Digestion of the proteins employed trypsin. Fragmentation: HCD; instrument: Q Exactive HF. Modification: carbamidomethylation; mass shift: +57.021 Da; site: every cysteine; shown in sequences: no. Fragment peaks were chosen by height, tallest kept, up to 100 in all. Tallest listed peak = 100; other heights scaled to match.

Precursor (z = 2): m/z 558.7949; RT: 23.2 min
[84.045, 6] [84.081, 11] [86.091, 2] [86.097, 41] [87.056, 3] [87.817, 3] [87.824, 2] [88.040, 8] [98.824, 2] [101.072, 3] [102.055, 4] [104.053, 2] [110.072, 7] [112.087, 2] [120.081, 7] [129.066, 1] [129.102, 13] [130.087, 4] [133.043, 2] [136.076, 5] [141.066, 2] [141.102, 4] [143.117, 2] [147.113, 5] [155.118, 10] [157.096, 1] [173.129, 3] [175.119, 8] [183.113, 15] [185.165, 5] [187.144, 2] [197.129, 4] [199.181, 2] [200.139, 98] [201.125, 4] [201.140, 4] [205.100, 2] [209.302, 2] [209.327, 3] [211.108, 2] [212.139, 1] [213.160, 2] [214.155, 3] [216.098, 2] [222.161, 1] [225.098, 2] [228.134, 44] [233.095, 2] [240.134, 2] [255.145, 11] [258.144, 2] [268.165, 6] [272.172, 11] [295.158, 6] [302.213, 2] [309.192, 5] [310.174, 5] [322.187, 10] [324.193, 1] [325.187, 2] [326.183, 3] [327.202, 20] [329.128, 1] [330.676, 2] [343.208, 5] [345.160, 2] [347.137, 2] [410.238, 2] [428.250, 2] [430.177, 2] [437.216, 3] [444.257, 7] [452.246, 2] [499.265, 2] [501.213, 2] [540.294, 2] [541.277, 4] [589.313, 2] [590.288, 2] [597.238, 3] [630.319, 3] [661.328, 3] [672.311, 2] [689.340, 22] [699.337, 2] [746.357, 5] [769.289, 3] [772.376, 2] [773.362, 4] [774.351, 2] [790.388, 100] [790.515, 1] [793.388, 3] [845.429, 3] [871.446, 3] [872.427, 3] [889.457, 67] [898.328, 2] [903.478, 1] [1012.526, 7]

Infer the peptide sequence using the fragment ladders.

Precursor at m/z 558.7949 and 2+, hence neutral mass 1115.575 Da.

y series from the C-terminal end, starting value H2O + H+ (19.018):
y1 175.119: +156.101 = R
y2 272.172: +97.053 = P
y3 343.208: +71.036 = A
y4 444.257: +101.049 = T
y6 689.340: +245.083 = possibly M + N
y7 790.388: +101.048 = T
y8 889.457: +99.069 = V
MH+ minus the last y ion: 227.13 = possibly A + R, or L/I + N, or Q + V

b ladder, read from the N-terminal end, beginning with a proton (1.007):
b2 228.134: +227.127 = possibly A + R, or L/I + N, or Q + V
b3 327.202: +99.068 = V
b4 428.250: +101.048 = T

These singly charged ions give only part of the sequence: (227.127 Da)VT(245.083 Da)TAPR.

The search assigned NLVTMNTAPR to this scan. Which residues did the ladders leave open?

Gap 227.127 -> NL (227.127)
Gap 245.083 -> MN (245.083)
The whole peptide comes to 1115.576 Da, against 1115.575 measured.

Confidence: secure, 99%
What each peak is: immonium L/I 86.097; a1 87.056; immonium M 104.053; immonium R-NH3 112.087; int VT-CO 173.129; y1 175.119; int VT-H2O 183.113; int LV-CO 185.165; a2 200.139; int VT 201.125; int TM-CO 205.100; b2-NH3 211.108; int LV 213.160; int NT 216.098; b2 228.134; int TM 233.095; y2-NH3 255.145; y2 272.172; b3-H2O 309.192; b3-NH3 310.174; y3-NH3 326.183; b3 327.202; int TMN-H2O 329.128; y3 343.208; int TMN 347.137; b4-H2O 410.238; b4 428.250; y4 444.257; y5-H2O 540.294; b5-H2O 541.277; y6-NH3 672.311; y6 689.340; y7-H2O 772.376; y7-NH3 773.362; y7 790.388; y8-H2O 871.446; y8-NH3 872.427; y8 889.457